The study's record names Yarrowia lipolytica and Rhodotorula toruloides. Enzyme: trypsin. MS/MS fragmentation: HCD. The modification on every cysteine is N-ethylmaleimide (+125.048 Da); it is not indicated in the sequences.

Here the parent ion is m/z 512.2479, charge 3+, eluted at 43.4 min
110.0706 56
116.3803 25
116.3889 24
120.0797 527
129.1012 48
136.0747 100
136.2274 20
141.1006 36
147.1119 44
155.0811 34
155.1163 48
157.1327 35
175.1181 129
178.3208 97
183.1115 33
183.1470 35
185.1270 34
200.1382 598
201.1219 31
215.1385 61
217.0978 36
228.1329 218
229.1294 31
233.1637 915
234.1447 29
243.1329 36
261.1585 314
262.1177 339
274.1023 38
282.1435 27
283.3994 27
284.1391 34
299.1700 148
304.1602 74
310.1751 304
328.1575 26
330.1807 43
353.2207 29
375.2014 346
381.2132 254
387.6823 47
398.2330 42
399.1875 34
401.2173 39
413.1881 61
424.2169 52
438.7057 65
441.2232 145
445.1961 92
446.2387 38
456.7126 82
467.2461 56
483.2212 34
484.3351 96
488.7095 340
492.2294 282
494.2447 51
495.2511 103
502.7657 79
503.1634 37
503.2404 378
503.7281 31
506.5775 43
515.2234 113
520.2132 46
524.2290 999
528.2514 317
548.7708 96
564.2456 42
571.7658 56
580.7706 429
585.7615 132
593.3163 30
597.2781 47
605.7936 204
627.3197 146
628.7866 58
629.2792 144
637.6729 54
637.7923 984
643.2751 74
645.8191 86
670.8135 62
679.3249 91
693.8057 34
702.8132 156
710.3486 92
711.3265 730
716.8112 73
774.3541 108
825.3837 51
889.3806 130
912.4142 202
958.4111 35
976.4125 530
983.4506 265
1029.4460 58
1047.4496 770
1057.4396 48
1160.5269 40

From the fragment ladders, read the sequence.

The neutral mass calculated from the precursor m/z 512.2479 and charge 3+ is 1533.722 Da.

y series, read from the C-terminus, beginning at water plus a proton (19.018):
y1 175.1181: +156.1003 = R
y2 304.1602: +129.0421 = E
y3 441.2232: +137.0630 = H
y4 528.2514: +87.0282 = S
y5 627.3197: +99.0683 = V
y6 774.3541: +147.0344 = M(+15.99)
y7 889.3806: +115.0265 = D
y8 976.4125: +87.0319 = S
y9 1047.4496: +71.0371 = A
y10 1160.5269: +113.0773 = L/I
Last y ion to MH+: 374.20 = an open gap

b series, read from the N-terminus, beginning at a proton (1.007):
b2 261.1585: +260.1512 = perhaps F + L/I (order unknown)
b3 375.2014: +114.0429 = N

That gives {260.1512}NLASDM[Oxidation]VSHER; these steps do not settle the rest. Read L as L or I.

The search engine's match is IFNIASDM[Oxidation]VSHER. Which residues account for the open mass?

260.1512 Da is IF, whose residues add up to 260.152.
The peptide's calculated mass is 1533.725 Da.

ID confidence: 0.99
Peak assignments:
* 110.0706 = imm(H)
* 120.0797 = imm(F)
* 157.1327 = int IA-28
* 175.1181 = y1
* 185.1270 = int IA
* 200.1382 = int NI-28
* 228.1329 = int NI
* 233.1637 = a2
* 261.1585 = b2
* 262.1177 = int FN
* 274.1023 = int ASD
* 299.1700 = int NIA
* 304.1602 = y2
* 375.2014 = b3
* 387.6823 = y6^2
* 441.2232 = y3
* 445.1961 = y7^2
* 446.2387 = int FNIA
* 456.7126 = y8-64^2
* 488.7095 = y8^2
* 492.2294 = y9-64^2
* 515.2234 = y9-18^2
* 524.2290 = y9^2
* 528.2514 = y4
* 548.7708 = y10-64^2
* 571.7658 = y10-18^2
* 580.7706 = y10^2
* 605.7936 = y11-64^2
* 627.3197 = y5
* 628.7866 = y11-18^2
* 629.2792 = y11-17^2
* 637.7923 = y11^2
* 679.3249 = y12-64^2
* 702.8132 = y12-17^2
* 711.3265 = y12^2
* 774.3541 = y6
* 825.3837 = y7-64
* 889.3806 = y7
* 912.4142 = y8-64
* 958.4111 = y8-18
* 976.4125 = y8
* 983.4506 = y9-64
* 1029.4460 = y9-18
* 1047.4496 = y9
* 1160.5269 = y10